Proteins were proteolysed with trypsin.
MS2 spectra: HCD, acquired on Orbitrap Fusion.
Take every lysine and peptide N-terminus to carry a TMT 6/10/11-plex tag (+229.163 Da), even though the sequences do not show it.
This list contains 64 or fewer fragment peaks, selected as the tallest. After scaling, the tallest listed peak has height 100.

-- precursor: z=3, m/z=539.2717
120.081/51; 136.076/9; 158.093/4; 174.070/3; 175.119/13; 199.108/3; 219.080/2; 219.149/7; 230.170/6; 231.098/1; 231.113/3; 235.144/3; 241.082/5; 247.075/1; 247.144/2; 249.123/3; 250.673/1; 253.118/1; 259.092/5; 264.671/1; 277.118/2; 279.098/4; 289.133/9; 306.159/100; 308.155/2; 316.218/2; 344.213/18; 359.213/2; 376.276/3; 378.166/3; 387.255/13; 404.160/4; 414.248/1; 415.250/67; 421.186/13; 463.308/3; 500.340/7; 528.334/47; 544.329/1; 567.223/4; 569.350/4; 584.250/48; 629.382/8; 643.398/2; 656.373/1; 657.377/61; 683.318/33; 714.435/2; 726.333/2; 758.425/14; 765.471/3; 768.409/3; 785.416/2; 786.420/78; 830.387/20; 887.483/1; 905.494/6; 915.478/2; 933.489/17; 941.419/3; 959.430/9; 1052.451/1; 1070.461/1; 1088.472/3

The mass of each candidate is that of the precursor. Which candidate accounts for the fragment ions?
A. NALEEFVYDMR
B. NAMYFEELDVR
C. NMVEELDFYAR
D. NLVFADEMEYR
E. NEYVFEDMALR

NALEEFVYDMR, listed as A. Matched b and y ion counts: 14 for A, 3 for B, 2 for C, 2 for D and 2 for E.

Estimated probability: 0.99
Peak identities: 175.12 -> y1+, 306.16 -> y2+, 421.19 -> y3+, 584.25 -> y4+, 683.32 -> y5+, 830.39 -> y6+, 959.43 -> y7+, 1088.47 -> y8+, 344.21 -> b1+, 415.25 -> b2+, 528.33 -> b3+, 657.38 -> b4+, 786.42 -> b5+, 933.49 -> b6+, 158.09 -> y1-NH3+, 289.13 -> y2-NH3+, 404.16 -> y3-NH3+, 567.22 -> y4-NH3+, 941.42 -> y7-H2O+, 1070.46 -> y8-H2O+, 768.41 -> b5-H2O+, 915.48 -> b6-H2O+, 316.22 -> a1+, 387.26 -> a2+, 500.34 -> a3+, 629.38 -> a4+, 758.43 -> a5+, 905.49 -> a6+, 219.08 -> internal-DM-CO, 219.15 -> internal-FV-CO, 231.10 -> internal-EE-CO, 241.08 -> internal-EE-H2O, 247.08 -> internal-DM, 247.14 -> internal-FV, 249.12 -> internal-EF-CO, 259.09 -> internal-EE, 277.12 -> internal-EF, 279.10 -> internal-YD, 378.17 -> internal-VYD, 120.08 -> immonium F, 136.08 -> immonium Y, 230.17 -> tag ion